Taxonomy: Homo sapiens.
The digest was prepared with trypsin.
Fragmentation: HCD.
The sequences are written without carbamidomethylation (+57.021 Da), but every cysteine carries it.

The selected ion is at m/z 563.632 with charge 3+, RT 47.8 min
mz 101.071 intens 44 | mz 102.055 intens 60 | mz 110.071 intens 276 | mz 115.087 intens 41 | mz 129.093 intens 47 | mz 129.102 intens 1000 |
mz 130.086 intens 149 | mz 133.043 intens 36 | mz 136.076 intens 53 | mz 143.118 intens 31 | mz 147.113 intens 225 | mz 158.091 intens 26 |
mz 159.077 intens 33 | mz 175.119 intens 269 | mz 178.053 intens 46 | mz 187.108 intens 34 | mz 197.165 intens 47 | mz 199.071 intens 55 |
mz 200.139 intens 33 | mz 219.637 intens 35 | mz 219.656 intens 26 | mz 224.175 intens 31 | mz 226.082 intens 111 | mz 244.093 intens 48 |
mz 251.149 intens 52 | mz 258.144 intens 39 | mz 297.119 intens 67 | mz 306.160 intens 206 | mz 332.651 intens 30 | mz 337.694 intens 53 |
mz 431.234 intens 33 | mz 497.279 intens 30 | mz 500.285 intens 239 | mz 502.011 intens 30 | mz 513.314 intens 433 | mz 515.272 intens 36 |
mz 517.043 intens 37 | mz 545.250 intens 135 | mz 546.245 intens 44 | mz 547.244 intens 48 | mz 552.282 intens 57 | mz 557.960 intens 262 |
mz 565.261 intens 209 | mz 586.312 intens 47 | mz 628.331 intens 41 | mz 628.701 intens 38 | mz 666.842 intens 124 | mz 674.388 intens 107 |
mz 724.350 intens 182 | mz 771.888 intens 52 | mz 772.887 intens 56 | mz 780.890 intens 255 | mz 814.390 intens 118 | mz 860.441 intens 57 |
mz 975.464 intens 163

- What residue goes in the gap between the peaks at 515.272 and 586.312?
  Taking the difference yields 71.040, in agreement with alanine (A), residue mass 71.037.

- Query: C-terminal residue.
  K, that is, lysine.

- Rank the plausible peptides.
  * KLDSAAKDADERIEK 99%

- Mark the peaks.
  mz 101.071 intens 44 n/a | mz 102.055 intens 60 immonium E | mz 110.071 intens 276 n/a | mz 115.087 intens 41 n/a | mz 129.093 intens 47 n/a | mz 129.102 intens 1000 y1-H2O |
mz 130.086 intens 149 y1-NH3 | mz 133.043 intens 36 n/a | mz 136.076 intens 53 n/a | mz 143.118 intens 31 n/a | mz 147.113 intens 225 y1 | mz 158.091 intens 26 n/a |
mz 159.077 intens 33 n/a | mz 175.119 intens 269 n/a | mz 178.053 intens 46 n/a | mz 187.108 intens 34 n/a | mz 197.165 intens 47 n/a | mz 199.071 intens 55 n/a |
mz 200.139 intens 33 n/a | mz 219.637 intens 35 n/a | mz 219.656 intens 26 n/a | mz 224.175 intens 31 b2-H2O | mz 226.082 intens 111 n/a | mz 244.093 intens 48 n/a |
mz 251.149 intens 52 n/a | mz 258.144 intens 39 b5 2+ | mz 297.119 intens 67 n/a | mz 306.160 intens 206 n/a | mz 332.651 intens 30 n/a | mz 337.694 intens 53 y5 2+ |
mz 431.234 intens 33 n/a | mz 497.279 intens 30 b5-H2O | mz 500.285 intens 239 n/a | mz 502.011 intens 30 n/a | mz 513.314 intens 433 n/a | mz 515.272 intens 36 b5 |
mz 517.043 intens 37 n/a | mz 545.250 intens 135 n/a | mz 546.245 intens 44 n/a | mz 547.244 intens 48 n/a | mz 552.282 intens 57 y9 2+ | mz 557.960 intens 262 precursor-NH3 3+ |
mz 565.261 intens 209 n/a | mz 586.312 intens 47 b6 | mz 628.331 intens 41 n/a | mz 628.701 intens 38 n/a | mz 666.842 intens 124 y12 2+ | mz 674.388 intens 107 y5 |
mz 724.350 intens 182 y13 2+ | mz 771.888 intens 52 b14 2+ | mz 772.887 intens 56 n/a | mz 780.890 intens 255 y14 2+ | mz 814.390 intens 118 n/a | mz 860.441 intens 57 y7 |
mz 975.464 intens 163 y8